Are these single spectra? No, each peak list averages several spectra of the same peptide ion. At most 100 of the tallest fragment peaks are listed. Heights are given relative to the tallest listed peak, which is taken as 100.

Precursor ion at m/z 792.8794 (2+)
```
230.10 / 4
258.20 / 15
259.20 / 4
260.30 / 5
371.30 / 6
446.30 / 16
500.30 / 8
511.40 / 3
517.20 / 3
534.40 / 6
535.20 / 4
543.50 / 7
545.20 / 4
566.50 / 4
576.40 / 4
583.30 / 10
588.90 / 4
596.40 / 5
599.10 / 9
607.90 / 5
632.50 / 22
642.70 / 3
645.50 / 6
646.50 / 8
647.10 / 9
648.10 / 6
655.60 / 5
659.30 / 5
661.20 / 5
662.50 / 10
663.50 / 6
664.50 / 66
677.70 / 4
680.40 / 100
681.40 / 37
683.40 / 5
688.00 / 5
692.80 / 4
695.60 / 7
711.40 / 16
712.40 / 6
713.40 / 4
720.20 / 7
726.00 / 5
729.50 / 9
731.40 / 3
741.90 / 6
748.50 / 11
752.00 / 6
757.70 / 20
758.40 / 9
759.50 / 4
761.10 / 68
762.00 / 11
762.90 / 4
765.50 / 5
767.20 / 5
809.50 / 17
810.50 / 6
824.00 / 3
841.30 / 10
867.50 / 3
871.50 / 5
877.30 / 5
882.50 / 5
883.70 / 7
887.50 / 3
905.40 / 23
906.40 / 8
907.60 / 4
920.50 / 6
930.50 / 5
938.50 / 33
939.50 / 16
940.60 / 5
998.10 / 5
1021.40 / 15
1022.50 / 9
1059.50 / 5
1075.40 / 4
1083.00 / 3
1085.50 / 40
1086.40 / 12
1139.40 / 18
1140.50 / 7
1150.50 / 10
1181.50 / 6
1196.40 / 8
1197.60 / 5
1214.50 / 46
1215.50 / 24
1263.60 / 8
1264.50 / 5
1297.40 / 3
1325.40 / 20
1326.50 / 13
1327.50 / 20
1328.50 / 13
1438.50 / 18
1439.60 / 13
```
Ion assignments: 260.30 (y2), 446.30 (y3), 583.30 (y4), 680.40 (y5), 809.50 (y6), 938.50 (y7), 1085.50 (y8), 1214.50 (y9), 1327.50 (y10), 664.50 (y10(2+)), 757.70 (y11(2+)), 258.20 (b2), 371.30 (b3), 500.30 (b4), 647.10 (b5), 905.40 (b7), 1139.40 (b9), 1325.40 (b10), 1438.50 (b11), 662.50 (y5-18), 920.50 (y7-18), 758.40 (b6-18), 887.50 (b7-18), 230.10 (a2), 681.40 (y5 13C), 759.50 (b6-18 13C), 810.50 (y6 13C), 906.40 (b7 13C), 939.50 (y7 13C), 1086.40 (y8 13C), 1140.50 (b9 13C), 1215.50 (y9 13C), 1326.50 (b10 13C), 1328.50 (y10 13C), 1439.60 (b11 13C)
Best match: AWLEM[Oxidation]EEPHWLK - 0.99
Modified residues: oxidation on M5 | Chemical formula: C74H105N17O20S | Explained intensity: 60% | Residues the ladder does not order: none

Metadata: The sample derives from Escherichia coli. The technique used to fragment the peptides was CID. Low-resolution MS/MS; allow 0.5 m/z on fragment masses.